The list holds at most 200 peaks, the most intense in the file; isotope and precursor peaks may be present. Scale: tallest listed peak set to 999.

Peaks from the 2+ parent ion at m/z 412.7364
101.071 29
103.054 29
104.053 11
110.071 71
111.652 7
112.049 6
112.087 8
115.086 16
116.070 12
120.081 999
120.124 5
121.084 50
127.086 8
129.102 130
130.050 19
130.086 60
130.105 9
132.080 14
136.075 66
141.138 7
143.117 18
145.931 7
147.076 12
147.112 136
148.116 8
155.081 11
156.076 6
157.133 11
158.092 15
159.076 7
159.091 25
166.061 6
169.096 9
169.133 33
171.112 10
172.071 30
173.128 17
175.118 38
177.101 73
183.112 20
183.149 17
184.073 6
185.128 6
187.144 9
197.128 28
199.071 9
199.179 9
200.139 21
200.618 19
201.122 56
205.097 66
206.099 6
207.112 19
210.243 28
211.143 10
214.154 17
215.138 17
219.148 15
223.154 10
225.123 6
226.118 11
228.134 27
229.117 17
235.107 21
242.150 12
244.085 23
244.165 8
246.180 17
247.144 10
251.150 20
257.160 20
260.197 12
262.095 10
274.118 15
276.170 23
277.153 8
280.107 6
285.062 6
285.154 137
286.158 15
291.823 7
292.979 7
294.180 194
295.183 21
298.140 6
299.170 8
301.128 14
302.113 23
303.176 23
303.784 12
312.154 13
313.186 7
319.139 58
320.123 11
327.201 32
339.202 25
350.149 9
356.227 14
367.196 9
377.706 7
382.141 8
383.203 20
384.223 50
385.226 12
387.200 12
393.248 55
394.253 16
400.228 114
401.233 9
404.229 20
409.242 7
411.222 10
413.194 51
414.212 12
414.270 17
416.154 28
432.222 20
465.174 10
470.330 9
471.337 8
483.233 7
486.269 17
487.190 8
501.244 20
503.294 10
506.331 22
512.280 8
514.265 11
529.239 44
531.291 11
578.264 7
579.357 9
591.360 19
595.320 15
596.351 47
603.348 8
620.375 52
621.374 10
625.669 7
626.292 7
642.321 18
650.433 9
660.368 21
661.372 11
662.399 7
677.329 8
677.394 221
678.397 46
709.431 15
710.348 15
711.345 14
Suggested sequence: FGNLVFK, probability 0.99
PTMs: none; Chemical formula: C41H61N9O9; Monoisotopic mass: 823.4592 Da; Matched intensity: 61%; Bond coverage: 6 of 6; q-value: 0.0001; Peptide ends: one end was not made by the enzyme
Peak identities:
147.112  y1
294.180  y2
393.248  y3
506.331  y4
620.375  y5
677.394  y6
339.202  y6^2
205.097  b2
319.139  b3
432.222  b4
531.291  b5
129.102  y1-18
130.086  y1-17
276.170  y2-18
277.153  y2-17
603.348  y5-17
660.368  y6-17
301.128  b3-18
302.113  b3-17
514.265  b5-17
177.101  a2
404.229  a4
503.294  a5
172.071  GN internal
200.139  NL-28 internal
219.148  VF-28 internal
228.134  NL internal
247.144  VF internal
285.154  GNL internal
327.201  NLV internal
384.223  GNLV internal
120.081  imm(F)
121.084  imm(F) 13C
130.105  y1-18 13C
148.116  y1 13C
206.099  b2 13C
286.158  GNL internal 13C
295.183  y2 13C
385.226  GNLV internal 13C
394.253  y3 13C
621.374  y5 13C
661.372  y6-17 13C
678.397  y6 13C

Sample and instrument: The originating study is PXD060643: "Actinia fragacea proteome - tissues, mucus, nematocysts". Sampled organism(s): Actinia fragacea. Sample conditions: extract: SDT buffer protein extract, trypsin digest. Peptides were generated by digestion with trypsin. The measurements used Q Exactive HF as the mass spectrometer and HCD for fragmentation.